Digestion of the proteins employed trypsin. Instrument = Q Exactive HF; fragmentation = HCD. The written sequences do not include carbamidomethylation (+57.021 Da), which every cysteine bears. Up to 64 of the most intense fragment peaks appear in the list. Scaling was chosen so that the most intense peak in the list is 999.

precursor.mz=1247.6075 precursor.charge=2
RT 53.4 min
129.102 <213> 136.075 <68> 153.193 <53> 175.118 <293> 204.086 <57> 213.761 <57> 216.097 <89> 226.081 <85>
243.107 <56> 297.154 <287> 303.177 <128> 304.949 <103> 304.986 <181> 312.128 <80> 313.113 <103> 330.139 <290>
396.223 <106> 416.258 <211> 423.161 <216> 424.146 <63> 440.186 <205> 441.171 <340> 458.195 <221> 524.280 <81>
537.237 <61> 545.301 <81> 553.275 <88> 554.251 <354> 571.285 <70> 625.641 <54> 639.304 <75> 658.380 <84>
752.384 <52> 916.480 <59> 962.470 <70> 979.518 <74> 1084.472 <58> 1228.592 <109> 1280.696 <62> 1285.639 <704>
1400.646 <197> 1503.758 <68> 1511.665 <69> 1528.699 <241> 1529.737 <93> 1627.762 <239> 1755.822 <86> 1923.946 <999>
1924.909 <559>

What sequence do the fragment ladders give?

The precursor, m/z 1247.6075 with charge state 2+, has neutral mass 2493.200 Da.

Start at 19.018 (water plus a proton) and follow the y series from the C-terminus:
y1 175.118: +156.100 = R
y2 303.177: +128.059 = Q
y3 416.258: +113.081 = L/I
y4 545.301: +129.043 = E
y5 658.380: +113.079 = L/I
y7 916.480: +258.100 = tentatively E + E
y(n) 1285.639: +369.159 = residues left unassigned
y(n) 1400.646: +115.007 = tentatively D
y(n) 1528.699: +128.053 = Q
y(n) 1627.762: +99.063 = V
y(n) 1755.822: +128.060 = Q
The whole peptide (MH+) lies 738.39 above the last y ion, matching residues left unassigned

b series, reading in from the N-terminus, initial value a proton (1.007):
b2 243.107: +242.100 = perhaps N + Q (order unknown)
b3 330.139: +87.032 = S
b4 458.195: +128.056 = Q
b5 571.285: +113.090 = L/I

b 571.285 plus y 1755.822 differs from the neutral mass plus two protons by 168.11 = perhaps A + P (order unknown)

From these steps alone: [gap 242.100]SQL[gap 168.11]QVQ[gap 115.007][gap 369.159][gap 258.100]LELQR. Any L could be I.

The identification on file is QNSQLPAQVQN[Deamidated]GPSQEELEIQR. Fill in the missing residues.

242.100 Da is QN, whose residues add up to 242.102.
168.11 Da is PA, whose residues add up to 168.090.
115.007 Da is N[Deamidated], whose residues add up to 115.027.
369.159 Da is GPSQ, whose residues add up to 369.165.
258.100 Da is EE, whose residues add up to 258.085.
The peptide's calculated mass is 2493.210 Da.

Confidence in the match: 0.99
Fragment assignments:
1923.946 → y17
1285.639 → y11
554.251 → b5-NH3
441.171 → b4-NH3
175.118 → y1
330.139 → b3
297.154 → internal-PAQ
1528.699 → y13
1627.762 → y14
458.195 → b4
416.258 → y3
440.186 → b4-H2O
1400.646 → y12
303.177 → y2
1228.592 → y10
396.223 → internal-PAQV
313.113 → b3-NH3
216.097 → internal-SQ
553.275 → b5-H2O
1755.822 → y15
226.081 → b2-NH3
658.380 → y5
545.301 → y4
524.280 → internal-PAQVQ
312.128 → b3-H2O
639.304 → internal-PAQVQN[Deamidated]
962.470 → y17++
571.285 → b5
1511.665 → y13-NH3
916.480 → y7
243.107 → b2